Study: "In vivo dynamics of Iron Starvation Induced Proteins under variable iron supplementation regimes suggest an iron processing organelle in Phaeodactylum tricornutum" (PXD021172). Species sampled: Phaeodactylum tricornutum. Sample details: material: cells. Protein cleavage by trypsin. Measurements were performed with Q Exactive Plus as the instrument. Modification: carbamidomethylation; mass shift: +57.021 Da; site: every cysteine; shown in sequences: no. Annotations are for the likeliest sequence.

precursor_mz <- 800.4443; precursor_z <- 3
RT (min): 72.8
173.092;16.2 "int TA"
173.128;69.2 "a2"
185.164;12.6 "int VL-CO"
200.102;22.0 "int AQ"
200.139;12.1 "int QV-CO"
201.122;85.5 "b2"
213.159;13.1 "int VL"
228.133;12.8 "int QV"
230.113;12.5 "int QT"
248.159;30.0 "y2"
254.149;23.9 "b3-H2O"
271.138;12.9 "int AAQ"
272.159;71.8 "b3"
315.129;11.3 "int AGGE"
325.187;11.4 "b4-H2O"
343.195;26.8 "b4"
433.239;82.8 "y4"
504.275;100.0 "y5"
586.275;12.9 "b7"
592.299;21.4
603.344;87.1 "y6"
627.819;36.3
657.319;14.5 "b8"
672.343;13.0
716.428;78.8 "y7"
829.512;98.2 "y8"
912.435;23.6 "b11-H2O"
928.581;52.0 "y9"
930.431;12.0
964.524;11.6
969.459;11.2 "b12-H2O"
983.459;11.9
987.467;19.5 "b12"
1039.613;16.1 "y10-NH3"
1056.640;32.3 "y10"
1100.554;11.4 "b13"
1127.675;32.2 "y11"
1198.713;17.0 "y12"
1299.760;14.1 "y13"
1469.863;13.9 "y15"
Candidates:
- SLAAGGEASSVGLTAAQVLLVAGQTK, 99%
Chemical formula: C103H179N29O36
Calculated mass: 2398.3068 Da
Precursor error: +1.8 ppm
Explained intensity: 92%
Backbone bonds with an ion: 18 of 25
From protein: Coatomer subunit epsilon (COPIepsilon, B7FUJ7)
Location: 95-120
Neutral mass: 2398.311 Da